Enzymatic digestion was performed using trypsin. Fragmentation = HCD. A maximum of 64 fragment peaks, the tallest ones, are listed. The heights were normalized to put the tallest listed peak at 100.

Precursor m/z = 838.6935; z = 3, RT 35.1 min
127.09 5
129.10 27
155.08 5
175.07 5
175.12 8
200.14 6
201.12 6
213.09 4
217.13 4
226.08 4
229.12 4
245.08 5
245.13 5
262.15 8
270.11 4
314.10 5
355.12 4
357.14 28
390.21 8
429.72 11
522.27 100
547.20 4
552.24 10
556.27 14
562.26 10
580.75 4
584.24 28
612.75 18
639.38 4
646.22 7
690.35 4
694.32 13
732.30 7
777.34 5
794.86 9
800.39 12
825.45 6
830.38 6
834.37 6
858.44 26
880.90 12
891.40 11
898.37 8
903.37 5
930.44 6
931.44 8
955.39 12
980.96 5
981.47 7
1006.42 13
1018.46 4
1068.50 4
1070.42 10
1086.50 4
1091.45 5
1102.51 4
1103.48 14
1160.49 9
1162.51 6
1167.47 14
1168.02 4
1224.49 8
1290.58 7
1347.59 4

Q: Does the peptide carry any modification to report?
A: Yes; deamidation on N16 and oxidation on M19.

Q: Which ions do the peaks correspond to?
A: 175.12 is y1; 262.15 is y2; 522.27 is y4; 694.32 is y6; 898.37 is y8; 955.39 is y9; 1070.42 is y10; 1167.47 is y11; 584.24 is y11²⁺; 1224.49 is y12; 612.75 is y12²⁺; 200.14 is b2; 556.27 is b6; 800.39 is b8; 931.44 is b9; 1018.46 is b10; 1162.51 is b12; 1290.58 is b13; 1347.59 is b14; 834.37 is y8-CH4SO; 891.40 is y9-CH4SO; 1006.42 is y10-CH4SO; 1103.48 is y11-CH4SO; 552.24 is y11-CH4SO²⁺; 1160.49 is y12-CH4SO; 580.75 is y12-CH4SO²⁺; 127.09 is PG-CO internal; 155.08 is PG internal; 175.07 is SS internal; 213.09 is DP internal; 217.13 is PF-CO internal; 245.13 is PF internal; 270.11 is GPN[Deamidated] internal; 357.14 is PGSD internal

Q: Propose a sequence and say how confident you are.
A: KAPGSDPFMSSGQGPN[Deamidated]GGM[Oxidation]GDPYSR - 99%

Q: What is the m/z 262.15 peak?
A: You are looking at y2 at m/z 262.15, which corresponds to the last 2 residues (SR), charge 1+.

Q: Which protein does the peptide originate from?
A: AT-rich interactive domain-containing protein 1A (ARID1A, O14497, Homo sapiens), residues 1238 to 1262.

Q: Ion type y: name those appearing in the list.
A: y1, y2, y4, y6, y8, y9, y10, y11 and y12.